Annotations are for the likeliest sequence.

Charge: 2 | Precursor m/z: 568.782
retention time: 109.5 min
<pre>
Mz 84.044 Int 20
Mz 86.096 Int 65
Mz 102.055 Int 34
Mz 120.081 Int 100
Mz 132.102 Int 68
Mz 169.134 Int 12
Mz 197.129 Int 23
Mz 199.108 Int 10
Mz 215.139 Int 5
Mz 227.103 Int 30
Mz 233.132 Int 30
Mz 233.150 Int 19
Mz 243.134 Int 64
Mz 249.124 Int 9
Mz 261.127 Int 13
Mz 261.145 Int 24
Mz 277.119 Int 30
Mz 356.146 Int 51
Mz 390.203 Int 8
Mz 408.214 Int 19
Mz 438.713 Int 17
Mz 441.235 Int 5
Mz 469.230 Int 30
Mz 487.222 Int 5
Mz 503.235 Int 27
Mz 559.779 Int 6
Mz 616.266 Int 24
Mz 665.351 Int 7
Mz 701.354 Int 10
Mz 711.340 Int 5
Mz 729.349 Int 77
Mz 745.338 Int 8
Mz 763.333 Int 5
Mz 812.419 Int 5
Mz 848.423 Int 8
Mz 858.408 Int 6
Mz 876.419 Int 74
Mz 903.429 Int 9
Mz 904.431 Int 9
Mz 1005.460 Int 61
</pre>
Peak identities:
* 132.102 = y1
* 261.145 = y2
* 408.214 = y3
* 261.127 = b2
* 487.222 = b4
* 616.266 = b5
* 729.349 = b6
* 876.419 = b7
* 1005.460 = b8
* 243.134 = y2-H2O
* 390.203 = y3-H2O
* 197.129 = b2-CH4SO
* 665.351 = b6-CH4SO
* 711.340 = b6-H2O
* 812.419 = b7-CH4SO
* 858.408 = b7-H2O
* 233.132 = a2
* 701.354 = a6
* 848.423 = a7
* 559.779 = precursor-H2O^2
* 199.108 = internal PE-CO
* 227.103 = internal PE
* 249.124 = internal FE-CO
* 277.119 = internal FE
* 356.146 = internal PEE
* 469.230 = internal LPEE
* 745.338 = internal PEELFE
* 84.044 = immonium E-H2O
* 86.096 = immonium L/I
* 102.055 = immonium E
* 120.081 = immonium F
Ranked matches:
* M[+15.9949]LPEELFEL - almost certain
Matched intensity: 90%; Bonds covered: 6 of 8; From protein: Galectin-3-binding protein (LGALS3BP, Q08380); Residues: 351-359; Taxon: Homo sapiens; Residues whose order the peaks leave open: M1-L2, P3-E4

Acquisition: The sample was taken from Homo sapiens. Experimental condition: run type: fraction series; strain: SK-N-MC expressing HLA-A*02:01; material: cells; health: Ewing sarcoma; treatment: interferon gamma; dose: 100 IU/mL; time: 24 h; extract: HLA class I peptides (bb7.2 immunoprecipitation); fraction: 6. Proteolytic digestion was not part of the sample preparation. Fragment spectra were generated by HCD and measured on Orbitrap Fusion.